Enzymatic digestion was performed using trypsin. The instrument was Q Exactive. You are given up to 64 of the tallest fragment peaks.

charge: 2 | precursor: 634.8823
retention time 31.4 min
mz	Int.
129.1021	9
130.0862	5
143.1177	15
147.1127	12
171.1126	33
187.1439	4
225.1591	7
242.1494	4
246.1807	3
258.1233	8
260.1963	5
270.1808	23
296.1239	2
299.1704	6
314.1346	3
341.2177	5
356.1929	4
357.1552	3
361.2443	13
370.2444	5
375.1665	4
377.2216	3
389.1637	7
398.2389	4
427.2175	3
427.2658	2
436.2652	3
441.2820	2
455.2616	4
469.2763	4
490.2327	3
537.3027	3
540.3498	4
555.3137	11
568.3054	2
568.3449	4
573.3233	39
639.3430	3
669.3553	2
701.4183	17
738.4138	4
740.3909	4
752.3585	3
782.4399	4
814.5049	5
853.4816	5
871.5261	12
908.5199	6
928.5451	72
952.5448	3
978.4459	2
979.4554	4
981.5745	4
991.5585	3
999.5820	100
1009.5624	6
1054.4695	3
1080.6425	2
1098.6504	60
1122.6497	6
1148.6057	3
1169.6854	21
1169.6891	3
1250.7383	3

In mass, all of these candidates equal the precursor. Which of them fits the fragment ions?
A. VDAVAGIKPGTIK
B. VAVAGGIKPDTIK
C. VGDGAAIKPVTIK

The answer is B. Matched b and y ion counts: 7 for A, 21 for B and 7 for C.

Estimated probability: 0.99
Annotated peaks: 129.1021 (y1-H2O), 130.0862 (y1-NH3), 143.1177 (a2), 147.1127 (y1), 171.1126 (b2), 242.1494 (AVA internal), 260.1963 (y2), 270.1808 (b3), 296.1239 (PDT-H2O internal), 299.1704 (AVAG internal), 314.1346 (PDT internal), 341.2177 (b4), 361.2443 (y3), 370.2444 (a5), 398.2389 (b5), 427.2175 (PDTI internal), 427.2658 (a6), 436.2652 (y8^2), 455.2616 (b6), 540.3498 (a7), 555.3137 (y5-H2O), 568.3449 (b7), 573.3233 (y5), 701.4183 (y6), 814.5049 (y7), 871.5261 (y8), 908.5199 (b10), 928.5451 (y9), 981.5745 (y10-H2O), 991.5585 (b11-H2O), 999.5820 (y10), 1009.5624 (b11), 1080.6425 (y11-H2O), 1098.6504 (y11), 1122.6497 (b12), 1169.6891 (y12)